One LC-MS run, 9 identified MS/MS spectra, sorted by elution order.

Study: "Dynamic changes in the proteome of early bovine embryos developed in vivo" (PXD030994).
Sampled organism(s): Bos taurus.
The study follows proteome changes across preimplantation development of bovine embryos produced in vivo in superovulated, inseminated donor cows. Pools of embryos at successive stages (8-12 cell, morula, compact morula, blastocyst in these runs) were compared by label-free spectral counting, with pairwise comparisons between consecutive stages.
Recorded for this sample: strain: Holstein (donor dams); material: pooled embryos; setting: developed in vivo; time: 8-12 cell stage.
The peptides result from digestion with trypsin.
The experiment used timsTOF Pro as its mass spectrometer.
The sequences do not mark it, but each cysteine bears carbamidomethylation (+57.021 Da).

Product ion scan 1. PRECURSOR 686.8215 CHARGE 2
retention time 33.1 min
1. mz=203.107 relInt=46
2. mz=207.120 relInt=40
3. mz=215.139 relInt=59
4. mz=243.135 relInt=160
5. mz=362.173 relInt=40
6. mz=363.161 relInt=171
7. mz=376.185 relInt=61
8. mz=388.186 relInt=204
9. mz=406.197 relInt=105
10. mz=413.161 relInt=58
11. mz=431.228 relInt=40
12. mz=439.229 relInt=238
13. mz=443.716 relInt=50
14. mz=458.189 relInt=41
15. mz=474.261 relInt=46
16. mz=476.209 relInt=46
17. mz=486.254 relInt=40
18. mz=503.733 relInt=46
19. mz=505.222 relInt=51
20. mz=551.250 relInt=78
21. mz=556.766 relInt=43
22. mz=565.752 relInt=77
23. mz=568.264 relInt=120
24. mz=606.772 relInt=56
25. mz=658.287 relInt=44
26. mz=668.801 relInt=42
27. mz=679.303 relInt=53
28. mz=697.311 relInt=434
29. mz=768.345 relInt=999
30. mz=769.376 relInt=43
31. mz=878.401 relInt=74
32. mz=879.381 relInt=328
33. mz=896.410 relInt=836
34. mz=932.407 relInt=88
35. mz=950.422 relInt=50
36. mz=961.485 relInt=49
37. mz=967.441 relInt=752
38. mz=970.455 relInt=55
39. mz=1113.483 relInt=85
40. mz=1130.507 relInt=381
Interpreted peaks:
y3+ +TYR 439.23
y4+ +E 568.26
y5+ +E 697.31
y6+ +A 768.35
y7+ +Q 896.41
y8+ +A 967.44
y9+ +Y 1130.51
y9++ 565.75
b2+ +EL 243.14
b3+ +Y 406.20
y4-NH3+ 551.25
y5-H2O+ 679.30
y7-H2O+ 878.40
y7-NH3+ 879.38
y8-NH3+ 950.42
y9-NH3+ 1113.48
b3-H2O+ 388.19
a2+ 215.14
internal YAQ 363.16
internal QAEE 458.19
Candidate peptides:
- ELYAQAEETYR: very high

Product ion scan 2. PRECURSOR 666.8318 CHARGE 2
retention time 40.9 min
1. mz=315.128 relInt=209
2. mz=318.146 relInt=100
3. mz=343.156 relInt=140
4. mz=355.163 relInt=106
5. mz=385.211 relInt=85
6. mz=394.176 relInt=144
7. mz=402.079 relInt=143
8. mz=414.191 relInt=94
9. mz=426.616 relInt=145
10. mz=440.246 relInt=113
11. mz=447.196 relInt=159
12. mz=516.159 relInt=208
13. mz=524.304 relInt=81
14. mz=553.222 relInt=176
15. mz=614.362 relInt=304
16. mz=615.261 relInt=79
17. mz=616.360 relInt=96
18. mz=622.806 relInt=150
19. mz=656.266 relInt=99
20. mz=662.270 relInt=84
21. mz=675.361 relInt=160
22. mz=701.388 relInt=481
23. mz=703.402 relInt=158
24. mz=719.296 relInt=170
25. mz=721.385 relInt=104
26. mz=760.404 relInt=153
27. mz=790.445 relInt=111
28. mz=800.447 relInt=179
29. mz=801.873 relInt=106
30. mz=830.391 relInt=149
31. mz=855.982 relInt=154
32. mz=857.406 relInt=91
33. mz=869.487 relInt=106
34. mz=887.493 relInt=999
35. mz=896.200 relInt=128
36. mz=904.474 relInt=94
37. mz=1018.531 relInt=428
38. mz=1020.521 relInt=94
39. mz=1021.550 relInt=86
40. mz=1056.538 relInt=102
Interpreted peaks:
y6+ 614.36
y7+ +S 701.39
y8+ +V 800.45
y9+ +S 887.49
y10+ +M 1018.53
b3+ +ANE 315.13
b7+ 719.30
y9-H2O+ 869.49
y12-NH3++ 622.81
internal MSV 318.15
internal PASLA 440.25
Candidate peptides:
- ANEMSVSPASLAR: high

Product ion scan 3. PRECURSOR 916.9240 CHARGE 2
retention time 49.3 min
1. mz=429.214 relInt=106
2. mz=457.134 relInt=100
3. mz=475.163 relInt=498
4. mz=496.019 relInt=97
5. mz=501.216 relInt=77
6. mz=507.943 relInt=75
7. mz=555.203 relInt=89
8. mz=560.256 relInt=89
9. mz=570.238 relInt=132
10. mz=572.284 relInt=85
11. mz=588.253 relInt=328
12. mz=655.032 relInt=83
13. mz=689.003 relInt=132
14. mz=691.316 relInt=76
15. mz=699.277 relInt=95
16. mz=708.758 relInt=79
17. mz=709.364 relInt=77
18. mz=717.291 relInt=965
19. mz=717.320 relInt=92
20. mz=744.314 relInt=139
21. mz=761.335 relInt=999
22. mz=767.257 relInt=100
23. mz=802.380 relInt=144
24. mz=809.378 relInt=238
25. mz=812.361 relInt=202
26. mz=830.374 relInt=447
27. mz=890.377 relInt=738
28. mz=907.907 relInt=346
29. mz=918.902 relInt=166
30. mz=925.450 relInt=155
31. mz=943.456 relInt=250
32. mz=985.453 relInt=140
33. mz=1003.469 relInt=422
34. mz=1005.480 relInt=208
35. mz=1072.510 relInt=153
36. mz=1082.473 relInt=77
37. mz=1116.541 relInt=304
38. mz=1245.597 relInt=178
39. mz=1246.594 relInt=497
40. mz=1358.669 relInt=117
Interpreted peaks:
y7+ 761.34
y8+ +E 890.38
y9+ +I 1003.47
y10+ +I 1116.54
y11+ +E 1245.60
y12+ +I 1358.67
b4+ 475.16
b5+ +I 588.25
b6+ +E 717.29
b7+ +I 830.37
b8+ +I 943.46
b9+ +E 1072.51
y4-H2O+ 429.21
y7-NH3+ 744.31
y9-H2O+ 985.45
b5-H2O+ 570.24
b6-H2O+ 699.28
b7-H2O+ 812.36
b8-H2O+ 925.45
a5+ 560.26
a7+ 802.38
parent-H2O++ 907.91
internal EEEI 501.22
Candidate peptides:
- SEEEIEIIEGQEEGNK: high

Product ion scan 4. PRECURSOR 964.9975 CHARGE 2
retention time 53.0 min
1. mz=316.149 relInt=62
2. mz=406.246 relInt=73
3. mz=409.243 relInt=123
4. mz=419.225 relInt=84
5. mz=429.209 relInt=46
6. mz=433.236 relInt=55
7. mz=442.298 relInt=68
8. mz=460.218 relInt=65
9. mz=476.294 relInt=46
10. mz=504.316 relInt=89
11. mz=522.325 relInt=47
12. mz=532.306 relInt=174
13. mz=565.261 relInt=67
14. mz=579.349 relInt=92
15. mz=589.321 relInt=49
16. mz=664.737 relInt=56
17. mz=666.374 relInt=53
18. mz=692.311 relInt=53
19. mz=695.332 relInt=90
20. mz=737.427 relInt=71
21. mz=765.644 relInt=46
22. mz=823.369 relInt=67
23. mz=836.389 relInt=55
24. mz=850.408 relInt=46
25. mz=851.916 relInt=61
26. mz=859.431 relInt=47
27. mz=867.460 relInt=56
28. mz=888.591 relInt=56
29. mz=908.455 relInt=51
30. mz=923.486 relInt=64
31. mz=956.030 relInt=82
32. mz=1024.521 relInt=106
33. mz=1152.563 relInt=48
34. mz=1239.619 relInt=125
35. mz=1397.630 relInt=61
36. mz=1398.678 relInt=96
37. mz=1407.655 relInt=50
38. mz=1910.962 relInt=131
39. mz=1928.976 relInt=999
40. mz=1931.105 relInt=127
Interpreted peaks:
y3+ +YVK 409.24
y4+ +I 522.33
y5+ +G 579.35
y6+ +S 666.37
y7+ +A 737.43
y9+ +GE 923.49
y10+ +T 1024.52
y11+ +Q 1152.56
y12+ +S 1239.62
y18++ 908.46
b4+ 433.24
b5+ +V 532.31
b6+ +G 589.32
b15+ 1407.66
y4-H2O+ 504.32
y17-NH3++ 850.41
parent+ 1928.98
internal VGYV 419.23
Candidate peptides:
- IVGYVGTSQTGEASGIYVK: very high

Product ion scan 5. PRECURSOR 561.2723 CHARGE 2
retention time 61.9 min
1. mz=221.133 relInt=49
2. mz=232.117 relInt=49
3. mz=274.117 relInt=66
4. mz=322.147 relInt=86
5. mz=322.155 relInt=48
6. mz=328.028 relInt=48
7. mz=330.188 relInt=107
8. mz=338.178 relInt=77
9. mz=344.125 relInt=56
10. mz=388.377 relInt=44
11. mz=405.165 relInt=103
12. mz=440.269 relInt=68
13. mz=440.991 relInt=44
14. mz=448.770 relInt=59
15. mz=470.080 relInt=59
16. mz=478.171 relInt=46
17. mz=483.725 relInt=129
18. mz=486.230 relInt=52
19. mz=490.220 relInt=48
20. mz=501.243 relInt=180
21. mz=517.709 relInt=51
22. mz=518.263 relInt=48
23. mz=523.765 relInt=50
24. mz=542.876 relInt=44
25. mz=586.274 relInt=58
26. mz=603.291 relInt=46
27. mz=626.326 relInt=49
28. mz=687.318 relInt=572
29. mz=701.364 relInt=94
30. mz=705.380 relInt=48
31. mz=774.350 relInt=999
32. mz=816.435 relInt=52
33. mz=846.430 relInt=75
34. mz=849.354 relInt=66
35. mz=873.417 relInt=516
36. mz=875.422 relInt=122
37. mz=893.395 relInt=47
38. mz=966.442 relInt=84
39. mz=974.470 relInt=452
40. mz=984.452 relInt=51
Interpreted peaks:
y2+ +YR 338.18
y3+ +Y 501.24
y4+ +W 687.32
y5+ +S 774.35
y6+ +V 873.42
y7+ +T 974.47
b5-H2O+ 603.29
internal SW 274.12
Candidate peptides:
- FTVSWYYR: very high

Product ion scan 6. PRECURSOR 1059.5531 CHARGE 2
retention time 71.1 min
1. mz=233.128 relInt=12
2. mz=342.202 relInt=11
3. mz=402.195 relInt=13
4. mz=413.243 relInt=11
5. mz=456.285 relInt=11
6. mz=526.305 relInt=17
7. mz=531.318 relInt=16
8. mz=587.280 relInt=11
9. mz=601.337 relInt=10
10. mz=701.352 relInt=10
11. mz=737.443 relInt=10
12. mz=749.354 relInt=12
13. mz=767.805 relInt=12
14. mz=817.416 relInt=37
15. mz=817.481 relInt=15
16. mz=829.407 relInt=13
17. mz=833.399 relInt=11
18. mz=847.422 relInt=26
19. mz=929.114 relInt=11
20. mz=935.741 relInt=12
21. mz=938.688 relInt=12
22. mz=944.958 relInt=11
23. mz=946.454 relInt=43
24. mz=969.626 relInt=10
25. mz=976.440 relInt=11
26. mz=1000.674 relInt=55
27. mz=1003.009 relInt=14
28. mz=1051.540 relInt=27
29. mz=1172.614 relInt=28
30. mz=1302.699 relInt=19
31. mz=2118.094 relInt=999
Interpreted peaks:
y4+ 531.32
y7+ +NGD 817.42
y8+ +E 946.45
y10+ +LL 1172.61
y18++ 1003.01
b3+ +IVE 342.20
b4+ +A 413.24
b8+ 847.42
y17-NH3++ 944.96
b8-H2O+ 829.41
parent+ 2118.09
Candidate peptides:
- IVEAFGTEVLLENGDIDRK: high

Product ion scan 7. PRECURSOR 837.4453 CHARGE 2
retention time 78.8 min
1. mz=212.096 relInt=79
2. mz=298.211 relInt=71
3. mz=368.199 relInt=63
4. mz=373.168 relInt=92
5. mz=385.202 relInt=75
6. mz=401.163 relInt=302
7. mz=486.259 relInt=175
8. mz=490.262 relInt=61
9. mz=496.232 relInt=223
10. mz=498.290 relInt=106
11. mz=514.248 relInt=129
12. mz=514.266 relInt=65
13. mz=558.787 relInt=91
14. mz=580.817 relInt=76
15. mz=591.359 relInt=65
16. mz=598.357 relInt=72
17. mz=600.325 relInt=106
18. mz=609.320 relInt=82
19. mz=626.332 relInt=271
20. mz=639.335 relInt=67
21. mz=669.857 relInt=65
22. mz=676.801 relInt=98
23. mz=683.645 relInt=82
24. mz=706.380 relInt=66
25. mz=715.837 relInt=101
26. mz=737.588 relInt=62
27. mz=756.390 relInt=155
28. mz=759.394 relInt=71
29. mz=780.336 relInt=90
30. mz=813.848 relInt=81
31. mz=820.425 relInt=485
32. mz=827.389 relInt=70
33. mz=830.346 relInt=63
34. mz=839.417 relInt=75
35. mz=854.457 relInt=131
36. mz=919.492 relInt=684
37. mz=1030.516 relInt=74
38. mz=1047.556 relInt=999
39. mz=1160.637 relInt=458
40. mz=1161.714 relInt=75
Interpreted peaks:
y6+ 706.38
y7+ +N 820.43
y8+ +V 919.49
y9+ +Q 1047.56
y10+ +L 1160.64
y10++ 580.82
b4+ 401.16
b5+ +L 514.25
b8+ +LQV 854.46
y9-NH3+ 1030.52
b5-H2O+ 496.23
b6-H2O+ 609.32
a4+ 373.17
internal ALL 298.21
internal AEAL 385.20
Candidate peptides:
- EAEALLQVNGDFLVR: high

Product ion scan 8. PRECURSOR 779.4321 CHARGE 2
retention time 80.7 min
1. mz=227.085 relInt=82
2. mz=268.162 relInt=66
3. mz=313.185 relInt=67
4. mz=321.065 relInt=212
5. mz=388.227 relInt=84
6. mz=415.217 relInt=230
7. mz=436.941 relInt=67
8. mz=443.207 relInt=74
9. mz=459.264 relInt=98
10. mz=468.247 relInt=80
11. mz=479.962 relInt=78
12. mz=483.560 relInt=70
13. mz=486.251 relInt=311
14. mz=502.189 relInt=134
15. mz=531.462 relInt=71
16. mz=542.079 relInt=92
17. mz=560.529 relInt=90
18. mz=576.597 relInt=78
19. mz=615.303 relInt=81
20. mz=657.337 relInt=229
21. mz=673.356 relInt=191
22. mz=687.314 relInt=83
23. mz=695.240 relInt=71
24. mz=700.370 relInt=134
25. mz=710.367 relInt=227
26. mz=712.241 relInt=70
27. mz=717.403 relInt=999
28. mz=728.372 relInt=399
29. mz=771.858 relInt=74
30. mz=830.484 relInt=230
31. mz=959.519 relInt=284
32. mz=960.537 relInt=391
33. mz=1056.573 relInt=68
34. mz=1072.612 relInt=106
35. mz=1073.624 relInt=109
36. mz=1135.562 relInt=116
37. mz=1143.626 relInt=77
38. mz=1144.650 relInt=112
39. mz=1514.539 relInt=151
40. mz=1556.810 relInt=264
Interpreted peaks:
y6+ 717.40
y7+ +I 830.48
y8+ +E 959.52
y9+ +I 1072.61
y10+ +A 1143.63
b4+ 415.22
b5+ +A 486.25
b7+ +IE 728.37
y6-NH3+ 700.37
b3-H2O+ 268.16
b5-H2O+ 468.25
b7-H2O+ 710.37
y9+ 13C 1073.62
Candidate peptides:
- AITEAIEIPQFIGR: high

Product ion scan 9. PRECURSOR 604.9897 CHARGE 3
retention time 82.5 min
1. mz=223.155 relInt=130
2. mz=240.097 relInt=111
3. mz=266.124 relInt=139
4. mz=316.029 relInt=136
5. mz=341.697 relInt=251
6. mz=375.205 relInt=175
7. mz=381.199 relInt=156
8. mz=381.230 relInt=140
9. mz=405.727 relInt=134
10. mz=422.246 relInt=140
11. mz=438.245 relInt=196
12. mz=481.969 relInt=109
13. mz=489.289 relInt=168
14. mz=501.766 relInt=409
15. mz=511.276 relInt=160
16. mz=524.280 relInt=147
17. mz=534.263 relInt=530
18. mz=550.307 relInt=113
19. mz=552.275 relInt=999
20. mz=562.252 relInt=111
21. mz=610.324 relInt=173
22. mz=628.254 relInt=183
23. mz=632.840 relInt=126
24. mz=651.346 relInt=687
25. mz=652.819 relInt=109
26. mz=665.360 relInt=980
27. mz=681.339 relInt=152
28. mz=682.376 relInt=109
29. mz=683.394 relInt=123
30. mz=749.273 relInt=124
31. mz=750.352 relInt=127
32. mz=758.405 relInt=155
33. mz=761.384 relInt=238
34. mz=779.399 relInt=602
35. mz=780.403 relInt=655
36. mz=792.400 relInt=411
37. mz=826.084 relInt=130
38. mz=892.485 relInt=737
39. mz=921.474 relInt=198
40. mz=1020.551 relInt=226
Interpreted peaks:
y5+ 651.35
y6+ +Q 779.40
y7+ +L 892.49
y8+ +Q 1020.55
b5+ 552.28
b6+ +L 665.36
b8+ +QQ 921.47
y6-H2O+ 761.38
y6-H2O++ 381.20
y8-H2O++ 501.77
b5-H2O+ 534.26
a2+ 223.16
a5+ 524.28
Candidate peptides:
- HLDSVLQQLQTEVFR: very high